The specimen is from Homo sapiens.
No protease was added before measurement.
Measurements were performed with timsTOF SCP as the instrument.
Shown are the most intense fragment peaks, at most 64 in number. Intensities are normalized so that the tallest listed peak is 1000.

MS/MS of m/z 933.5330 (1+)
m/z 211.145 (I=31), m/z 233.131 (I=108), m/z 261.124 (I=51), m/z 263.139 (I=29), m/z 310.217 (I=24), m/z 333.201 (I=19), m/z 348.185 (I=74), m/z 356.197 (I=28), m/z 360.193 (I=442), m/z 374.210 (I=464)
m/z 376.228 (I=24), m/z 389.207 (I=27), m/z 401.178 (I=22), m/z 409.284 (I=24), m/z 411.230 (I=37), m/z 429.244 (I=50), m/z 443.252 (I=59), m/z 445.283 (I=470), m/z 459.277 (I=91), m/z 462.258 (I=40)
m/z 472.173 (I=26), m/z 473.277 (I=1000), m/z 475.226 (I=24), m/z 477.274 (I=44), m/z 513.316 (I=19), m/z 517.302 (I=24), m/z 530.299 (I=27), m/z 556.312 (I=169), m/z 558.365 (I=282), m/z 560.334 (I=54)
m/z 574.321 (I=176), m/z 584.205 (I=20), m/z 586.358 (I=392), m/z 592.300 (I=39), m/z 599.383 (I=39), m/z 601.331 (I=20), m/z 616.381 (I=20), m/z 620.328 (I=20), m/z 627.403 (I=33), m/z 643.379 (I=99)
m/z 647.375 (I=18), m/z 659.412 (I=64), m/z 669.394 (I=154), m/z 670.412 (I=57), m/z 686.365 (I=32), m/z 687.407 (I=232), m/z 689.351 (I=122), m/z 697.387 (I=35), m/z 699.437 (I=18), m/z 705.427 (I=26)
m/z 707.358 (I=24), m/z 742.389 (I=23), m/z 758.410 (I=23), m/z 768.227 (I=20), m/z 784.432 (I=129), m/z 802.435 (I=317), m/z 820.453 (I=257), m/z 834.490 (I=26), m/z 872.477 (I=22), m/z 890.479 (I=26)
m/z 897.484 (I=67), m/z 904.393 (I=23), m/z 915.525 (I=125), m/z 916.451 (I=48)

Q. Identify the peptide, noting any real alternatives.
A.
1. LPYVLTDI | near certain

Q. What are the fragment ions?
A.
mz,ion
211.145,b2
233.131,internal PY-CO
261.124,internal PY
263.139,internal YV
348.185,y3
360.193,internal PYV
374.210,b3
376.228,internal YVL
443.252,y4-H2O
445.283,a4
473.277,b4
477.274,internal YVLT
558.365,a5
560.334,y5
574.321,internal PYVLT
586.358,b5
659.412,a6
669.394,b6-H2O
687.407,b6
689.351,internal PYVLTD
784.432,b7-H2O
802.435,b7
820.453,y7
915.525,precursor-H2O

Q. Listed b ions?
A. b2, b3, b4, b5, b6 and b7.

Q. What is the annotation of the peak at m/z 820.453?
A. m/z 820.453 is labelled y7, which refers to the last 7 residues (PYVLTDI), charge 1+.

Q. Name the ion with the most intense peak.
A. Ion: b4. m/z: 473.277. Corresponds to the first 4 residues (LPYV), charge 1+.